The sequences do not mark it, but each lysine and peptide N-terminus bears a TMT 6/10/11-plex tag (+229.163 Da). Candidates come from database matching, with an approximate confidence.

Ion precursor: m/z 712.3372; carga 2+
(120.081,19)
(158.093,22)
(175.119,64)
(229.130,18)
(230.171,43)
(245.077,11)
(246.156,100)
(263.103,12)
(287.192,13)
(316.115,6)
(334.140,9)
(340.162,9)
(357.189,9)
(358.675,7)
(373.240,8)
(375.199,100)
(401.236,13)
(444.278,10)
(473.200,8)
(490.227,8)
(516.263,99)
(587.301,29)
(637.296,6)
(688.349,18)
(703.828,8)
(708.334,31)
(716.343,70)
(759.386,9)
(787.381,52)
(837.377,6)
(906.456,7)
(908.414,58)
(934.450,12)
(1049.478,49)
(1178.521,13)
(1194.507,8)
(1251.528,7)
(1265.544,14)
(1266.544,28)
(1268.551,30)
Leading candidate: GNDAEAFDEAR 99%
Molecular formula: C56[13C]4H91N16[15N]O23 | Calculated mass: 1422.6578 Da | Error: +1.4 ppm | Bonds covered: 10 of 10 | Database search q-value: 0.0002 | Source protein: Sodium/calcium exchanger Calx (Calx, Q9VDG5) | Organism: Drosophila melanogaster
Assigned peaks: immonium F 120.081, y1-NH3 158.093, y1 175.119, y2-NH3 229.130, intact tag 230.171, DE internal 245.077, y2 246.156, FD internal 263.103, b1 287.192, DAE internal 316.115, AFD internal 334.140, y3-H2O 357.189, a2 373.240, y3 375.199, b2 401.236, y4-NH3 473.200, y4 490.227, b3 516.263, b4 587.301, y5 637.296, a5 688.349, parent-NH3^2+ 703.828, y6 708.334, b5 716.343, a6 759.386, b6 787.381, y7 837.377, a7 906.456, y8 908.414, b7 934.450, b8 1049.478, b9 1178.521

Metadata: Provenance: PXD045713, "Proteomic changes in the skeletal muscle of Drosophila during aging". The specimen is from Drosophila melanogaster. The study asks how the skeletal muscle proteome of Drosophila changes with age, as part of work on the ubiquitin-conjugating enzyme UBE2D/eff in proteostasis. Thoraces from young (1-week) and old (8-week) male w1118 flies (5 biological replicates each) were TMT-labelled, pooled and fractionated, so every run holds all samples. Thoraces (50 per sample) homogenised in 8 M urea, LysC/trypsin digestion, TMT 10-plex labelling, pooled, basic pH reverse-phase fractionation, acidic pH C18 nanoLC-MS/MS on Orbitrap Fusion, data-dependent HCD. Sample conditions: run type: fraction series; strain: w1118; material: thorax (skeletal muscle), male; mixed conditions: age 1 week and 8 weeks; fraction: 13. Protease: trypsin. Acquisition details: instrument Orbitrap Fusion, fragmentation HCD.